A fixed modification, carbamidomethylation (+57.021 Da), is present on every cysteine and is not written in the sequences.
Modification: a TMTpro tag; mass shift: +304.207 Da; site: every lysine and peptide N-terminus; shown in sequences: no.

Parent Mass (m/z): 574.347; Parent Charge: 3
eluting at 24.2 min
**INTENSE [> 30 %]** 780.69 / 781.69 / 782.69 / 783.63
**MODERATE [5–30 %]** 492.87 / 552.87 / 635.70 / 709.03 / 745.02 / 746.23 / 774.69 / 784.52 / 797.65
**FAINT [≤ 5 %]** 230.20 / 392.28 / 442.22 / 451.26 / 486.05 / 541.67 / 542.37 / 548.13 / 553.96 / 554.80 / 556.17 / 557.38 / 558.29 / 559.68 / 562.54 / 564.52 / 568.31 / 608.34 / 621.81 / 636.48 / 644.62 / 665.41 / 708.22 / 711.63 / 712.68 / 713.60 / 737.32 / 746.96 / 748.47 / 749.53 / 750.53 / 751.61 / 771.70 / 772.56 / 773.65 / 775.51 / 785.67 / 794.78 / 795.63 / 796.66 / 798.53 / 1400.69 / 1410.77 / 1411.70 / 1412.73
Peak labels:
* 492.87 = y3++
* 557.38 = y4++
* 608.34 = b3+
* 665.41 = y6++
* 737.32 = b4+
Possible peptides:
  SSEETKK (probable)
Molecular formula: C56[13C]21H132N12[15N]6O24 | Calculated monoisotopic mass: 1720.0189 Da | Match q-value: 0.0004 | From protein: Heterochromatin protein 1-binding protein 3 (HP1BP3, Q5SSJ5) | Residues: 110-116 | Species: Homo sapiens | Residues the ladder does not order: S2-E3, T5-K7

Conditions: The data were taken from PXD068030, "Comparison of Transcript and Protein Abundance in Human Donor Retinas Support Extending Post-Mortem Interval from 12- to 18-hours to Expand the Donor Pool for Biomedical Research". Sampled organism(s): Homo sapiens. Sample details: material: retina (macular punch inferior to fovea); mixed in multiplex: post-mortem interval 12 h and 18 h, 7 donors; fraction: high pH fraction 23% acetonitrile. Cleaved with trypsin. Data were collected with CID fragmentation on Orbitrap Eclipse. Fragment tolerance: 0.5 m/z.